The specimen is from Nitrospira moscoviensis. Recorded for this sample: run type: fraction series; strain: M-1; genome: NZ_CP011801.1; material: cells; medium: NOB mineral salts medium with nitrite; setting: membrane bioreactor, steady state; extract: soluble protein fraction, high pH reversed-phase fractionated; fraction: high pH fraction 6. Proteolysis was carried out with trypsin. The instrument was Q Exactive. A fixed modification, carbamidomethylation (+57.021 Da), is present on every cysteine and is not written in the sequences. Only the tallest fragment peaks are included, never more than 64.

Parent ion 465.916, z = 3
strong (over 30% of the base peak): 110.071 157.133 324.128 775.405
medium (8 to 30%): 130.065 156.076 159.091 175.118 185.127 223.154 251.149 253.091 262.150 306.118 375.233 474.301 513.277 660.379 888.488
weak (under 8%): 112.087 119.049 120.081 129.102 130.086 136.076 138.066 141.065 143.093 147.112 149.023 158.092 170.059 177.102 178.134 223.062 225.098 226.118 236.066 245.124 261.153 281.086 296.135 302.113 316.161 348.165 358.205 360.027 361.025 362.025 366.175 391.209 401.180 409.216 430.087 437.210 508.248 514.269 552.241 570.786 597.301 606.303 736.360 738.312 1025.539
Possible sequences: {"AIADHIDWVLSR": "near certain, 99%"}
Mods: none | Elemental formula: C63H98N18O18 | Theoretical neutral mass: 1394.7306 Da | Share of listed intensity explained: 79% | Backbone bonds with an ion: 10 of 11 | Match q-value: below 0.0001 | From protein: Ribosomal silencing factor RsfS (rsfS, A0A0K2G977) | Species: Nitrospira moscoviensis | Order not fixed by the main ion series: A1-I2
Fragment assignments: 110.071 imm(H), 112.087 imm(R-NH3), 157.133 a2+, 158.092 y1-NH3+, 159.091 imm(W), 175.118 y1+, 185.127 b2+, 223.154 int HI-CO, 225.098 int DH-CO, 245.124 y2-NH3+, 251.149 int HI, 253.091 int DH, 262.150 y2+, 302.113 int DW, 324.128 int ADH, 358.205 y3-NH3+, 366.175 int DHI, 375.233 y3+, 401.180 int DWV, 437.210 int IADH, 474.301 y4+, 508.248 b5+, 513.277 y8++, 570.786 y9++, 597.301 y10-H2O++, 606.303 y10++, 660.379 y5+, 736.360 b7+, 775.405 y6+, 888.488 y7+, 1025.539 y8+